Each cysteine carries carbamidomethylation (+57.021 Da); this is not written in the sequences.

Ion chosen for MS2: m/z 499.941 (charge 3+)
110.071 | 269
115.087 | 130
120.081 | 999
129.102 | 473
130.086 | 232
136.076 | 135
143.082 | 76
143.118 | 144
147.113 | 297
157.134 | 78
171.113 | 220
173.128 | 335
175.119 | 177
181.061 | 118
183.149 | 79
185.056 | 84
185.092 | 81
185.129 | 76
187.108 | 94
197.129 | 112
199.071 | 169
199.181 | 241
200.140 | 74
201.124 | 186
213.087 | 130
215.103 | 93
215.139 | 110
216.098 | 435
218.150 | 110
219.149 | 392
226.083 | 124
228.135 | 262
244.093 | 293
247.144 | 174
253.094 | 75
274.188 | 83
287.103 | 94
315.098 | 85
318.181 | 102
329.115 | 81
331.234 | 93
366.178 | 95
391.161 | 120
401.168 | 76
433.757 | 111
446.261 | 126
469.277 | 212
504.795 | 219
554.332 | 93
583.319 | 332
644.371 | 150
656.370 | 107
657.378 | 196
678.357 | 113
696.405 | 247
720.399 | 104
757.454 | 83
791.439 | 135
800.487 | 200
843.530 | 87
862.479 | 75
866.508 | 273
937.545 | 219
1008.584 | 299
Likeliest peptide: NEFVAAGLLHDIAK
Probability: 99%
PTMs: none | Formula: C68H108N18O20 | Calculated mass: 1496.7987 Da | Bonds covered: 11 of 13 | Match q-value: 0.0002 | Order not shown by the fragments: N1-E2, G7-L8
Assigned peaks:
110.071 | 269 imm H
115.087 | 130 internal AA-CO
120.081 | 999 imm F
129.102 | 473 y1-H2O
130.086 | 232 y1-NH3
136.076 | 135 ?
143.082 | 76 internal AA
143.118 | 144 internal VA-CO
147.113 | 297 y1
157.134 | 78 internal IA-CO
171.113 | 220 internal VA
173.128 | 335 ?
175.119 | 177 ?
181.061 | 118 ?
183.149 | 79 ?
185.056 | 84 ?
185.092 | 81 ?
185.129 | 76 internal IA
187.108 | 94 ?
197.129 | 112 ?
199.071 | 169 ?
199.181 | 241 ?
200.140 | 74 y2-H2O
201.124 | 186 y2-NH3
213.087 | 130 ?
215.103 | 93 ?
215.139 | 110 ?
216.098 | 435 a2
218.150 | 110 y2
219.149 | 392 internal FV-CO
226.083 | 124 b2-H2O
228.135 | 262 ?
244.093 | 293 b2
247.144 | 174 internal FV
253.094 | 75 internal HD
274.188 | 83 ?
287.103 | 94 ?
315.098 | 85 ?
318.181 | 102 internal FVA
329.115 | 81 ?
331.234 | 93 y3
366.178 | 95 internal LHD
391.161 | 120 b3
401.168 | 76 ?
433.757 | 111 y8++
446.261 | 126 y4
469.277 | 212 y9++
504.795 | 219 y10++
554.332 | 93 y11++
583.319 | 332 y5
644.371 | 150 ?
656.370 | 107 ?
657.378 | 196 ?
678.357 | 113 ?
696.405 | 247 y6
720.399 | 104 ?
757.454 | 83 ?
791.439 | 135 ?
800.487 | 200 ?
843.530 | 87 ?
862.479 | 75 ?
866.508 | 273 y8
937.545 | 219 y9
1008.584 | 299 y10

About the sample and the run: The digest was prepared with trypsin. Acquisition details: instrument Orbitrap Exploris 480, fragmentation HCD.